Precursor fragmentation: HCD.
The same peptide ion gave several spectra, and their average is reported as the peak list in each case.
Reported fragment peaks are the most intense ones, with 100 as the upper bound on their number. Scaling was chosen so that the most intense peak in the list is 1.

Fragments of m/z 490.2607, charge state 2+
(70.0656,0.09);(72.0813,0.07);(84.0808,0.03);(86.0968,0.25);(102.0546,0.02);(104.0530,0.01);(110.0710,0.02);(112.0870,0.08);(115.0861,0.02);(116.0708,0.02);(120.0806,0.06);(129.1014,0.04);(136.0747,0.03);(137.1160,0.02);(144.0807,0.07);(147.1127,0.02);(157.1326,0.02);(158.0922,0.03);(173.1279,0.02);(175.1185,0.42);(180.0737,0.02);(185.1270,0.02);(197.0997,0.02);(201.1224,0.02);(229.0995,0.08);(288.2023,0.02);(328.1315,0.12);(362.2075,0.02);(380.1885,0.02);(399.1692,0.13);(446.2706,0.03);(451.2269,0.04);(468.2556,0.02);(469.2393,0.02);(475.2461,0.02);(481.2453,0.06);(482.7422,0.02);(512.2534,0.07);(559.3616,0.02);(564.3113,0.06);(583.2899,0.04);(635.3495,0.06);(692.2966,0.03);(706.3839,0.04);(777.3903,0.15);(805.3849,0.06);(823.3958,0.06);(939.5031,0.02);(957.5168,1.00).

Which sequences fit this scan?
1. RC[Carbamidomethyl]VLFER: 99%

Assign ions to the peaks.
175.1185 (y1), 451.2269 (y3), 564.3113 (y4), 823.3958 (y6), 805.3849 (b6), 158.0922 (y1-NH3), 399.1692 (b3-NH3), 512.2534 (b4-NH3), 481.2453 (prec-H2O^2), 72.0813 (imm V), 86.0968 (imm L/I), 102.0546 (imm E), 112.0870 (imm R-NH3), 120.0806 (imm F)